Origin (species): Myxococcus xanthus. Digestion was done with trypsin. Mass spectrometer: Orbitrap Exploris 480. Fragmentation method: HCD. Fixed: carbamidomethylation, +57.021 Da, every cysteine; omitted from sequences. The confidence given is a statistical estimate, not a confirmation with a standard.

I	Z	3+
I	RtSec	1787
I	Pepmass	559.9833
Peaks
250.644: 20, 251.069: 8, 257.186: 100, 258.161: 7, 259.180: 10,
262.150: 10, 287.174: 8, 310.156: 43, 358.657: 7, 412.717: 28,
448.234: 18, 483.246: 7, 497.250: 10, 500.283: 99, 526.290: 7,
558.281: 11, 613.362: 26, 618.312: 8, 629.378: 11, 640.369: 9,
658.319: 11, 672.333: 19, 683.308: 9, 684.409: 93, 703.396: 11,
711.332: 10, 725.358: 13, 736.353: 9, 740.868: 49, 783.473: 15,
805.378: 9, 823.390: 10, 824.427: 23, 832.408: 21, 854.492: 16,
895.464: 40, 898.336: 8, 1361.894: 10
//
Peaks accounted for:
  500.283 y4+
  684.409 y6+
  895.464 b7+
  412.717 b6++
  613.362 y5+
  824.427 b6+
  250.644 y4++
  448.234 b7++
  854.492 y8+
  783.473 y7+
  497.250 internal AAK[Biotin]
  640.369 y10++
  483.246 y4-NH3+
Candidate peptides:
* VIDAAK[Biotin]AVAIPLDR - 40%